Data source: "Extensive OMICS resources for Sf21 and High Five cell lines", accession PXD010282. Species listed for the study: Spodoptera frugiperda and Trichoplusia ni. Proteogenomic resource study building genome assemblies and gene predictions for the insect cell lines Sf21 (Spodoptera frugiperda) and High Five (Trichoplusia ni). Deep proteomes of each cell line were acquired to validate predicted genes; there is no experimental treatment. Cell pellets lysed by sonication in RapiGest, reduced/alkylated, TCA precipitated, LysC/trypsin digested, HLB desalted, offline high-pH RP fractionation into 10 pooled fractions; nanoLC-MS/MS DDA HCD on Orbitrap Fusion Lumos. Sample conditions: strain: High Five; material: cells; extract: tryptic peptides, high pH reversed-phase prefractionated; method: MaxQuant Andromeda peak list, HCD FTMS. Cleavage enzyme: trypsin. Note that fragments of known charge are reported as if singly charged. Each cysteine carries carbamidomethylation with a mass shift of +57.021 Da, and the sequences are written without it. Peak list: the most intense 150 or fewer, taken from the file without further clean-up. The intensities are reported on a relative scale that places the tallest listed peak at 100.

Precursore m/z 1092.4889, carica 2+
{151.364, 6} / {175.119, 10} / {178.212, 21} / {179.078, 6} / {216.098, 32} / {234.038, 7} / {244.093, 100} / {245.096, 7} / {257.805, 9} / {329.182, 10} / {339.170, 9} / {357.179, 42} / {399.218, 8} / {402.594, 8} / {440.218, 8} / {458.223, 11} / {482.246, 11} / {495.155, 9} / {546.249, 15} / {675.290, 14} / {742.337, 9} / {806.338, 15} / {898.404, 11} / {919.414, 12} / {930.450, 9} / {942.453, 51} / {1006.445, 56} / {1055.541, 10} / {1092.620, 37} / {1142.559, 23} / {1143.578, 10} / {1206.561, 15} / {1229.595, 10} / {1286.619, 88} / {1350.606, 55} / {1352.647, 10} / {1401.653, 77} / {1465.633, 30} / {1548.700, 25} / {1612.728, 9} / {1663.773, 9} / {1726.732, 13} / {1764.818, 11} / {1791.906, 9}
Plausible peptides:
1. NELTNFDGSSISLMEM[Oxidation]SHR	99%
Error: +0.4 ppm; Intensity explained: 78%; Cleavages seen: 14 of 18; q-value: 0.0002; Source protein: Phosphoserine aminotransferase (LOC113500574, A0A7E5W997); Protein positions: 24-42; Residues the ladder does not order: N1-E2, G8-S9, S10-I11, S17-H18
Peak annotations:
ion	m/z
y1	175.119
y3	399.218
y4	546.249
y5	675.290
y6	806.338
y7	919.414
y8	1006.445
y10	1206.561
y12	1350.606
y13	1465.633
y14	1612.728
y15	1726.732
b2	244.093
b3	357.179
b4	458.223
y4-CH4SO	482.246
y8-CH4SO	942.453
y10-CH4SO	1142.559
y11-CH4SO	1229.595
y12-CH4SO	1286.619
y13-CH4SO	1401.653
b3-H2O	339.170
b4-H2O	440.218
a2	216.098
a3	329.182
internal-MEM[Oxidation]S	495.155
b2+i	245.096